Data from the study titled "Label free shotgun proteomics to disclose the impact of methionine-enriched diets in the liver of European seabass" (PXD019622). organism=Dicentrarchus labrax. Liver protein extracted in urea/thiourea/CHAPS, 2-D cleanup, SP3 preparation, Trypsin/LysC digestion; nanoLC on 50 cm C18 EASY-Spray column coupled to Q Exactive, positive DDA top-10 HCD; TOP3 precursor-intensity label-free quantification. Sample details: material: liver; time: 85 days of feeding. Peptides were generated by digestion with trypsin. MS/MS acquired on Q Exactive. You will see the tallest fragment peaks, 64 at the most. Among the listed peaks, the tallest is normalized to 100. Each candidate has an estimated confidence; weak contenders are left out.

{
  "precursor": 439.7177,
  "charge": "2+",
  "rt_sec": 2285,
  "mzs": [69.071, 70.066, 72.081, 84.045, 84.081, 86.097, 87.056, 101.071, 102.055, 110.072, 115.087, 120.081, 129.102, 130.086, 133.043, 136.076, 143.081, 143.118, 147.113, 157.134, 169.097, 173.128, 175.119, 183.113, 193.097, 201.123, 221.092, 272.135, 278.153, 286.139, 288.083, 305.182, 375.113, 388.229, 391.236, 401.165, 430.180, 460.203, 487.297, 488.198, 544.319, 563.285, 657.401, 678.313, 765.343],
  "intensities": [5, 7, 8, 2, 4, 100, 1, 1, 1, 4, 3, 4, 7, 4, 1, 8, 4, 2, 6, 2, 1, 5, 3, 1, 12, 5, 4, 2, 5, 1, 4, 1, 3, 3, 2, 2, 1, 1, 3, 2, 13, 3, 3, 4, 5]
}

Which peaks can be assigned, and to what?
- 147.113: y1
- 278.153: y2
- 391.236: y3
- 563.285: y5
- 678.313: y6
- 765.343: y7
- 201.123: b2
- 488.198: b5
- 129.102: y1-H2O
- 130.086: y1-NH3
- 183.113: b2-H2O
- 173.128: a2
- 460.203: a5
- 286.139: internal GDL
- 288.083: internal DGD
- 375.113: internal SDGD
- 401.165: internal DGDL
- 84.081: imm K-NH3
- 86.097: imm L/I

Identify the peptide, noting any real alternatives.
1. ISDGDLMK [99%]

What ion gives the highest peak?
Identity of m/z 86.097: imm L/I - the immonium ion of leucine or isoleucine.

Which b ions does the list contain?
b2 and b5.